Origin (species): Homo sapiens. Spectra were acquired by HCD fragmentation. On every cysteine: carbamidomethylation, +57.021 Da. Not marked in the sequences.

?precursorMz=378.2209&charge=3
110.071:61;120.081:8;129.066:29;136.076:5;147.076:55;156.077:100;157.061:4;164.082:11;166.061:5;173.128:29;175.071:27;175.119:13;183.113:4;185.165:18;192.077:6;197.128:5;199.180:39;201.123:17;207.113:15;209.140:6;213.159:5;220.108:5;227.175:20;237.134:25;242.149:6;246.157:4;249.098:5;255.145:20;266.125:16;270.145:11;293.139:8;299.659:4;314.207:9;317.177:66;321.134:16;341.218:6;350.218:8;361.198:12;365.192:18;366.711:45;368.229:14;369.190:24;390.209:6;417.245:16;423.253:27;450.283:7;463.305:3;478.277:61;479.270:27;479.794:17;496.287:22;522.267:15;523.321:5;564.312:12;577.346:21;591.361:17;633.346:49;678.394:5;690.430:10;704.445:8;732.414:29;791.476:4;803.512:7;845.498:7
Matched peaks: 156.077 -> y1 | 255.145 -> y2 | 368.229 -> y3 | 496.287 -> y4 | 633.346 -> y5 | 317.177 -> y5²⁺ | 732.414 -> y6 | 366.711 -> y6²⁺ | 845.498 -> y7 | 423.253 -> y7²⁺ | 479.794 -> y8²⁺ | 175.071 -> b2 | 237.134 -> y2-H2O | 350.218 -> y3-H2O | 478.277 -> y4-H2O | 157.061 -> b2-H2O | 270.145 -> b3-H2O | 147.076 -> a2 | 173.128 -> int. SL-CO | 183.113 -> int. SL-H2O | 185.165 -> int. IV-CO | 199.180 -> int. LI-CO | 201.123 -> int. SL | 213.159 -> int. IV | 227.175 -> int. LI | 242.149 -> int. QI | 266.125 -> int. HQ | 314.207 -> int. SLI | 341.218 -> int. QIV | 365.192 -> int. VHQ | 463.305 -> int. LIVH | 110.071 -> H immonium
Candidates, best first:
  SSLIVHQIVH 99%
Elemental formula: C51H85N15O14
Monoisotopic mass: 1131.6400 Da
Precursor mass error: +0.7 ppm
Bond coverage: 8 of 9
Protein's organism: Homo sapiens
Order not shown by the fragments: none